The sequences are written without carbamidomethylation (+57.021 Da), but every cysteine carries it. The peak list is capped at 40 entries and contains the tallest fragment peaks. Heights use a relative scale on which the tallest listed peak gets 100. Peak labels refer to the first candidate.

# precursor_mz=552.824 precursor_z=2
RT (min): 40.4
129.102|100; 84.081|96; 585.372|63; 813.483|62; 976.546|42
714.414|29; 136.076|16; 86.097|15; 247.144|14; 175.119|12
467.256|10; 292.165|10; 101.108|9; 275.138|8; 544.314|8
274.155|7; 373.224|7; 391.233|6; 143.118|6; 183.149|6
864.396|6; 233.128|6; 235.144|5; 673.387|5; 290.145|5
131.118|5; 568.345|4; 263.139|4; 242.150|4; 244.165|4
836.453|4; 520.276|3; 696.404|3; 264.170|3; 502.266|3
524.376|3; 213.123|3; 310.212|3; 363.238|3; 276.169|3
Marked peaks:
* 84.081 = Imm-K-NH3
* 585.372 = y5+
* 813.483 = y7+
* 976.546 = y8+
* 714.414 = y6+
* 136.076 = Imm-Y
* 86.097 = Imm-L/I
* 175.119 = y1+
* 292.165 = b2+
* 101.108 = a1+
* 275.138 = b2-NH3+
* 544.314 = prec-NH3++
* 274.155 = b2-H2O+
* 373.224 = b3-H2O+
* 391.233 = b3+
* 235.144 = internal YV-CO
* 568.345 = y5-NH3+
* 263.139 = internal YV
* 520.276 = b4+
* 696.404 = y6-H2O+
* 264.170 = a2+
* 502.266 = b4-H2O+
* 310.212 = internal PLV
* 363.238 = a3+
* 276.169 = y2+
Proposed peptide: KYVEPLVTR
Confidence: 99%
Lower-ranked matches: n/a
Modified residues: none; Organism: Segatella baroniae; Observed mass: 1103.633 Da; Stretches of unproven order: P5-V7

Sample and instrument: Source organism: Segatella baroniae B14. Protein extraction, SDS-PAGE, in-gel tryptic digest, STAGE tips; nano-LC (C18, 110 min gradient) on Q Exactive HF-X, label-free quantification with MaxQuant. The sample: strain: B14; material: cells; medium: M2-B. The proteins underwent trypsin digestion. Dissociation method: HCD.